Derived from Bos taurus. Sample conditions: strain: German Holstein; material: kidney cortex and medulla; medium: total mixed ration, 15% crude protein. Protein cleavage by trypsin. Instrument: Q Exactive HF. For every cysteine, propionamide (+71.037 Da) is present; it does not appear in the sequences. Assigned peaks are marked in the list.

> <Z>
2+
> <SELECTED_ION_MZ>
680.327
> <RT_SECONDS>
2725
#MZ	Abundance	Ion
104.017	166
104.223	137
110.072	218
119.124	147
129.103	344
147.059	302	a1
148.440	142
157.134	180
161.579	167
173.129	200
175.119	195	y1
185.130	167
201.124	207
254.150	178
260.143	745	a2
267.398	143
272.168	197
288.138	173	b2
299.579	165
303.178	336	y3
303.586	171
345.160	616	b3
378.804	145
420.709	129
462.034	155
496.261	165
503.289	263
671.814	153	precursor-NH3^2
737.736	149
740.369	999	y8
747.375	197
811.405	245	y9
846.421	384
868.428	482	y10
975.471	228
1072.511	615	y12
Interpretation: CLGFGAPAGPDAGR
ID confidence: 99%
Other possibilities: none
Chemical formula: C58H90N18O18S
Share of listed intensity explained: 51%
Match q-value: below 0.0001
Protein match: Glycerol-3-phosphate phosphatase (PGP, Q2T9S4)
Location: 83-96
Measured neutral mass: 1358.639 Da
Residues the ladder does not order: C1-L2, P7-D11, A12-G13